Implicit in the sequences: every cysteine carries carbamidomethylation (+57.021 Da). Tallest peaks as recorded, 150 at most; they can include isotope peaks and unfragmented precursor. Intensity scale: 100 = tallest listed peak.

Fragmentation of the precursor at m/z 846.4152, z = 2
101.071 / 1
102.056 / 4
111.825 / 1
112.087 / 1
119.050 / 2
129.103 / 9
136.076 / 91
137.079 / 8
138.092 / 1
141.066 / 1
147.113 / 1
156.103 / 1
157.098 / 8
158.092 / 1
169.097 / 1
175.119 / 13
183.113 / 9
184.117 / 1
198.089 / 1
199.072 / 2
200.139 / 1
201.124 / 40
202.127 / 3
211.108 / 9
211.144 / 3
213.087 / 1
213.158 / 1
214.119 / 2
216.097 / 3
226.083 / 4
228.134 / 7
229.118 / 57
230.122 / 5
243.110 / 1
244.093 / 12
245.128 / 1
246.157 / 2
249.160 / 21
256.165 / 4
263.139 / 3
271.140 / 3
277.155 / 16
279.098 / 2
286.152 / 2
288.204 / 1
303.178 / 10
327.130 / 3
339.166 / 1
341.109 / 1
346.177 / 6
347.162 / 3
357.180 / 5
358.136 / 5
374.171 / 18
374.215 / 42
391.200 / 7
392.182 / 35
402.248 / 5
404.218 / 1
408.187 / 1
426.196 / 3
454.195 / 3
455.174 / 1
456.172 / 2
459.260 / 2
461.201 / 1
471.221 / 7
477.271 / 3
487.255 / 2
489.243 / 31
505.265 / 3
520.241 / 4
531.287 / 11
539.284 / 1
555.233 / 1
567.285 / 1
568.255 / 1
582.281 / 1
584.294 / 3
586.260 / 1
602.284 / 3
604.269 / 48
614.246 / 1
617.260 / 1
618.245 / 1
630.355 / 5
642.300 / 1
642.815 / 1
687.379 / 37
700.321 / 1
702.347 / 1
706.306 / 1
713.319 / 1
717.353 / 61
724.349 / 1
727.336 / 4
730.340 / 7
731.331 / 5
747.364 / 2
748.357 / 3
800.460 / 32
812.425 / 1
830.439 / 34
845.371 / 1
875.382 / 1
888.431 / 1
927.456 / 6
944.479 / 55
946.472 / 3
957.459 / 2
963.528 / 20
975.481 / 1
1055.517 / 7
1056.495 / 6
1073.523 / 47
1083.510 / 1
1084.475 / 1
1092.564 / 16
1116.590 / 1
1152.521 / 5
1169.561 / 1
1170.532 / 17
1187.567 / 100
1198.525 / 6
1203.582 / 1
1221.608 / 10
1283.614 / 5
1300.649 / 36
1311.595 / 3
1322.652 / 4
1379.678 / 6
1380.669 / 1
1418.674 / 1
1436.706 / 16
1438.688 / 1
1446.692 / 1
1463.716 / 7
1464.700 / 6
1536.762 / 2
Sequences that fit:
- EVYLNENLIDDAGAR | near certain
Monoisotopic mass: 1690.8162 Da | Intensity explained: 76% | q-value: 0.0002 | From protein: Paraflagellar rod component (Tb10.6k15.0810, Q38A18) | Protein positions: 78-92 | Taxon: Trypanosoma brucei
Explained peaks: 175.119 = y1 +R; 246.157 = y2 +A; 303.178 = y3 +G; 374.215 = y4 +A; 489.243 = y5 +D; 604.269 = y6 +D; 717.353 = y7 +I; 830.439 = y8 +L; 944.479 = y9 +N; 1073.523 = y10 +E; 1187.567 = y11 +N; 1300.649 = y12 +L; 1463.716 = y13 +Y; 229.118 = b2 +EV; 392.182 = b3 +Y; 505.265 = b4 +L; 748.357 = b6 +NE; 975.481 = b8 +NL; 1203.582 = b10 +ID; 158.092 = y1-NH3; 286.152 = y3-NH3; 586.260 = y6-H2O; 700.321 = y7-NH3; 812.425 = y8-H2O; 927.456 = y9-NH3; 1055.517 = y10-H2O; 1056.495 = y10-NH3; 1169.561 = y11-H2O; 1170.532 = y11-NH3; 1283.614 = y12-NH3; 211.108 = b2-H2O; 374.171 = b3-H2O; 487.255 = b4-H2O; 602.284 = b5-NH3; 730.340 = b6-H2O; 731.331 = b6-NH3; 102.056 = a1; 201.124 = a2; 477.271 = a4; 200.139 = int(LN-CO); 216.097 = int(NE-CO); 226.083 = int(NE-H2O); 228.134 = int(LN); 244.093 = int(NE); 249.160 = int(YL-CO); 263.139 = int(VY); 277.155 = int(YL); 339.166 = int(LNE-H2O); 357.180 = int(LNE); 358.136 = int(NEN); 391.200 = int(YLN); 471.221 = int(LNEN); 520.241 = int(YLNE); 112.087 = imm. R-NH3; 136.076 = imm. Y; 137.079 = imm. Y M+1; 202.127 = a2 M+1; 230.122 = b2 M+1

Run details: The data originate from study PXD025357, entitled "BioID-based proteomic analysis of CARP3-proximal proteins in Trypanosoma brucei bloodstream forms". The sample material stems from Trypanosoma brucei. Conditions of this sample: material: cells; time: bloodstream form. Protease: trypsin. Instrument = Q Exactive. The peak lists were processed by MaxQuant, which moves fragments of known charge to their 1+ m/z.